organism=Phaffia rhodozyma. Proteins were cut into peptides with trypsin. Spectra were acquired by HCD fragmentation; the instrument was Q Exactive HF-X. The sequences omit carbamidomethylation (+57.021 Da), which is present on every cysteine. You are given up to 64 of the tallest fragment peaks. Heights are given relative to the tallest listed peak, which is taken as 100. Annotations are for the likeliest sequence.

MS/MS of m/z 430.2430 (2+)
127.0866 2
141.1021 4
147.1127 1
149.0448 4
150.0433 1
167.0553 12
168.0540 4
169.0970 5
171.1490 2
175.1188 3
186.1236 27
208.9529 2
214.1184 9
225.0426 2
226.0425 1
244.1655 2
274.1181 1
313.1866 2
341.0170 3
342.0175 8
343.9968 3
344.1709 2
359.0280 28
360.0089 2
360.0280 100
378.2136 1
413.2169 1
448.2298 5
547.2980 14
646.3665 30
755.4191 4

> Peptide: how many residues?
Number of residues: 7.

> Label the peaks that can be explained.
ion	m/z
y1 +R	175.1188
y3 +SW	448.2298
y4 +V	547.2980
y5 +V	646.3665
b2 +NV	214.1184
b3 +V	313.1866
y2-NH3	344.1709
a2	186.1236

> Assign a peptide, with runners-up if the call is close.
{"NVVVSWR": 0.99}